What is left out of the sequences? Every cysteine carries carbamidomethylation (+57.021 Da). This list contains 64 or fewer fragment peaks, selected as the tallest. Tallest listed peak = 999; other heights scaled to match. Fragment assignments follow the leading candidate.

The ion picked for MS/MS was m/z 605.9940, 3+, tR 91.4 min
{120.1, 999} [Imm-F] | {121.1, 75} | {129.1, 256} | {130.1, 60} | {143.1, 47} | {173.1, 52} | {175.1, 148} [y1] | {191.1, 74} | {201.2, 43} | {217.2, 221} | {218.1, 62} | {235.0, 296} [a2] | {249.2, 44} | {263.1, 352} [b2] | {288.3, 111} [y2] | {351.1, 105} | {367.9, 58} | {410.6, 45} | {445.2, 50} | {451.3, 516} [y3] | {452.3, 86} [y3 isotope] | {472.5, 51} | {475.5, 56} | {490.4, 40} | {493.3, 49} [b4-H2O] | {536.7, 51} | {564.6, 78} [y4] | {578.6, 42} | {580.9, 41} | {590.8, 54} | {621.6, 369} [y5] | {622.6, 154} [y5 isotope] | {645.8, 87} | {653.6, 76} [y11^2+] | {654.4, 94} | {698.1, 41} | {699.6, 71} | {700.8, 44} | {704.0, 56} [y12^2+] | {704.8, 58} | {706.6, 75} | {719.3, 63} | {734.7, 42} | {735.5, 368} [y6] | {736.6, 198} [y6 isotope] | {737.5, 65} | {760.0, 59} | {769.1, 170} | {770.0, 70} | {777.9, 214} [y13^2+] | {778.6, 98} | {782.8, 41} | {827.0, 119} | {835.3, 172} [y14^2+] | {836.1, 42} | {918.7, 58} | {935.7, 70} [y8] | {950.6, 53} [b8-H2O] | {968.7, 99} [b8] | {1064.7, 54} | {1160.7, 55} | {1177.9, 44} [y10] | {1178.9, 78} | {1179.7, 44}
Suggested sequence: FDFTKLESLNGLYIR
Certainty: 0.99
Competing matches: none close
Mods: none
Elemental formula: C85H130N20O24
Monoisotopic mass: 1814.9567 Da
Error: +1.9 ppm
Share of listed intensity explained: 60%
Species: Methylorubrum extorquens

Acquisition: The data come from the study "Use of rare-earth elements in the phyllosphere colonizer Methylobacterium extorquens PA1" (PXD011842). The biological material was derived from Methylorubrum extorquens PA1. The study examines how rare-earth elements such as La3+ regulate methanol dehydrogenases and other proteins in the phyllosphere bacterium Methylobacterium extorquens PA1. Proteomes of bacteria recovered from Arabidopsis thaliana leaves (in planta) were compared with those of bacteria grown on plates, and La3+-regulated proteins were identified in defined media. Sample conditions: strain: PA1; material: bacterial cells. Peptides were produced with trypsin as the protease. Spectra from Orbitrap Fusion, fragmentation method HCD. Fragments were measured at unit resolution, so match them within 0.5 m/z.